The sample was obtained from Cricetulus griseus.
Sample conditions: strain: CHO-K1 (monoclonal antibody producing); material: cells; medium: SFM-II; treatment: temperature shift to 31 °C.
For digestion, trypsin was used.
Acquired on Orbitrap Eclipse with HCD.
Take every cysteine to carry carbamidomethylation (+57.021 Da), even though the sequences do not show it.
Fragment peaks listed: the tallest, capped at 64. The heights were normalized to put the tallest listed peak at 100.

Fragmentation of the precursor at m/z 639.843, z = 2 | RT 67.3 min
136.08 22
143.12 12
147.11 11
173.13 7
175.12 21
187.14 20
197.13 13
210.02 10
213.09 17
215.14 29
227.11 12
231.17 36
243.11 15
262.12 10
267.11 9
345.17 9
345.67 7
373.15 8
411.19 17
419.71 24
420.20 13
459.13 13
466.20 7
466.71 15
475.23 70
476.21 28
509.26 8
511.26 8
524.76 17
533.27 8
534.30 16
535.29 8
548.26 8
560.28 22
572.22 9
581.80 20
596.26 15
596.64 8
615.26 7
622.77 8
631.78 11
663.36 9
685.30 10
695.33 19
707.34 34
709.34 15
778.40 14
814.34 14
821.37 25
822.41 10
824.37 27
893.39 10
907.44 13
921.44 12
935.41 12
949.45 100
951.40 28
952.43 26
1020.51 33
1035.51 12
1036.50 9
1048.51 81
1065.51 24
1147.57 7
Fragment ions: 949.45 (b8) | 1048.51 (b9) | 475.23 (b8^2+) | 231.17 (y2) | 707.34 (b6) | 1020.51 (a9) | 821.37 (b7) | 560.28 (b5) | 411.19 (b7^2+) | 524.76 (b9^2+) | 466.71 (b8-NH3^2+) | 921.44 (a8) | 345.17 (b6-H2O^2+) | 1147.57 (b10) | 345.67 (b6-NH3^2+)
Best match: RTNSTFNQVVL
Certainty: 99%
Could also be: -
Modified residues: none; Theoretical neutral mass: 1277.6728 Da; Bond coverage: 6 of 10; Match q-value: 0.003; Cleavage: one end was not made by the enzyme; Stretches of unproven order: R1-T5